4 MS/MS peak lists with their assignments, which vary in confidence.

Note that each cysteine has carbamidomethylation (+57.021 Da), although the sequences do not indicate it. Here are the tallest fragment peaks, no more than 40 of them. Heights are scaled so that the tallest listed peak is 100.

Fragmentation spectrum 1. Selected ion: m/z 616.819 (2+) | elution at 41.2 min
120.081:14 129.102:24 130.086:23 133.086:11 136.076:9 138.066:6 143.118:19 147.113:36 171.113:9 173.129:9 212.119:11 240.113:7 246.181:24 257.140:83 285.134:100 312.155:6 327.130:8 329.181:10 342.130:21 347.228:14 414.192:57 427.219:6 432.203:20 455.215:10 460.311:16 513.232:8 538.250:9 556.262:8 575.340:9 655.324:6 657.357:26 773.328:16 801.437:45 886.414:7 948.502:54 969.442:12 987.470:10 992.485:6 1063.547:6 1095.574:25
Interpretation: HFFPEDLTVK (confidence 0.75)
Neutral mass: 1231.623 Da
Fragment matches:
* 147.113 = y1 +K
* 246.181 = y2 +V
* 347.228 = y3 +T
* 460.311 = y4 +L
* 575.340 = y5 +D
* 801.437 = y7 +PE
* 948.502 = y8 +F
* 1095.574 = y9 +F
* 285.134 = b2 +HF
* 432.203 = b3 +F
* 773.328 = b6 +PED
* 886.414 = b7 +L
* 129.102 = y1-H2O
* 130.086 = y1-NH3
* 414.192 = b3-H2O
* 969.442 = b8-H2O
* 257.140 = a2
* 342.130 = internal PED
* 455.215 = internal PEDL
* 556.262 = internal PEDLT
* 120.081 = immonium F

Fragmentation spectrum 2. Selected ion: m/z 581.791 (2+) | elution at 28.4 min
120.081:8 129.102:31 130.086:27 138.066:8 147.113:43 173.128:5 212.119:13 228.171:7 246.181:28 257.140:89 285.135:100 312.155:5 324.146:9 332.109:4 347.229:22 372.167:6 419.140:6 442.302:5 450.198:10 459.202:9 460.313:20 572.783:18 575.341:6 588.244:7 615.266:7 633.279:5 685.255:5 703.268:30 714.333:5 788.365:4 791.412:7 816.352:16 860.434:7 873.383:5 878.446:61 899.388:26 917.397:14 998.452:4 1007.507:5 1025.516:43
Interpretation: HFSSEDLTVK (confidence 0.75)
Neutral mass: 1161.567 Da
Fragment matches:
* 147.113 = y1 +K
* 246.181 = y2 +V
* 347.229 = y3 +T
* 460.313 = y4 +L
* 575.341 = y5 +D
* 791.412 = y7 +SE
* 878.446 = y8 +S
* 1025.516 = y9 +F
* 285.135 = b2 +HF
* 372.167 = b3 +S
* 459.202 = b4 +S
* 588.244 = b5 +E
* 703.268 = b6 +D
* 816.352 = b7 +L
* 917.397 = b8 +T
* 129.102 = y1-H2O
* 130.086 = y1-NH3
* 228.171 = y2-H2O
* 442.302 = y4-H2O
* 860.434 = y8-H2O
* 1007.507 = y9-H2O
* 685.255 = b6-H2O
* 899.388 = b8-H2O
* 450.198 = b8-H2O++
* 998.452 = b9-H2O
* 257.140 = a2
* 572.783 = prec-H2O++
* 332.109 = internal SED
* 419.140 = internal SSED
* 120.081 = immonium F

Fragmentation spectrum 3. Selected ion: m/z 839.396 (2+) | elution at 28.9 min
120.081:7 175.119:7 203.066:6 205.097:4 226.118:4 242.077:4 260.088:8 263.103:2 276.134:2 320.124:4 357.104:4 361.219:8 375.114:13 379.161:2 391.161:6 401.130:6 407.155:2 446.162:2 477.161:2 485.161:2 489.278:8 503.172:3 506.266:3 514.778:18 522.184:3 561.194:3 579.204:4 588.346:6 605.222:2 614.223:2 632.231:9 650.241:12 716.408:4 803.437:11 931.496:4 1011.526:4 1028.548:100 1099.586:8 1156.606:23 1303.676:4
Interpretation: DSGDFGAPQSQVQSVR (confidence 0.75)
Neutral mass: 1676.777 Da
Fragment matches:
* 175.119 = y1 +R
* 361.219 = y3 +SV
* 489.278 = y4 +Q
* 588.346 = y5 +V
* 716.408 = y6 +Q
* 803.437 = y7 +S
* 931.496 = y8 +Q
* 1028.548 = y9 +P
* 514.778 = y9++
* 1099.586 = y10 +A
* 1156.606 = y11 +G
* 1303.676 = y12 +F
* 203.066 = b2 +DS
* 260.088 = b3 +G
* 375.114 = b4 +D
* 522.184 = b5 +F
* 579.204 = b6 +G
* 650.241 = b7 +A
* 1011.526 = y9-NH3
* 506.266 = y9-NH3++
* 242.077 = b3-H2O
* 357.104 = b4-H2O
* 561.194 = b6-H2O
* 632.231 = b7-H2O
* 205.097 = internal FG
* 226.118 = internal PQ
* 263.103 = internal DF
* 276.134 = internal FGA
* 320.124 = internal GDF
* 391.161 = internal DFGA
* 407.155 = internal SGDF
* 120.081 = immonium F

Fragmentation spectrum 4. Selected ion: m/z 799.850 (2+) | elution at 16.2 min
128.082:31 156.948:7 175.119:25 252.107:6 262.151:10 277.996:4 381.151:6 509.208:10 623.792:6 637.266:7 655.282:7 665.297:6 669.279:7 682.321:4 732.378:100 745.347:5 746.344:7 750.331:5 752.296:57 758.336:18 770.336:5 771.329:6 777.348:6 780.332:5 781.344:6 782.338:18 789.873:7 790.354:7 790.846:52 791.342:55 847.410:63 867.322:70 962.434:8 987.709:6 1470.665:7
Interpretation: HNEQQDDHGYISR (confidence 0.75)
Neutral mass: 1597.685 Da
Fragment matches:
* 175.119 = y1 +R
* 262.151 = y2 +S
* 732.378 = y6
* 847.410 = y7 +D
* 962.434 = y8 +D
* 252.107 = b2 +HN
* 381.151 = b3 +E
* 509.208 = b4 +Q
* 637.266 = b5 +Q
* 752.296 = b6 +D
* 867.322 = b7 +D
* 669.279 = b11++
* 665.297 = y11-H2O++
* 790.846 = prec-H2O++
* 791.342 = prec-NH3++

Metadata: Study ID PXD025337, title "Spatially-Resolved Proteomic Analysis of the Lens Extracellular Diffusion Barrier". The sample material stems from Bos taurus. The study characterises proteins that may form the extracellular diffusion barrier in the bovine lens. Three regions of the lens cortex, defined by dye penetration, were isolated by laser capture microdissection. Soluble and insoluble protein fractions from each region were compared by quantitative proteomics. Experimental condition: material: lens cortex (laser capture microdissected). Protein cleavage by trypsin. The mass spectrometer used was Q Exactive Plus, with HCD as the fragmentation method.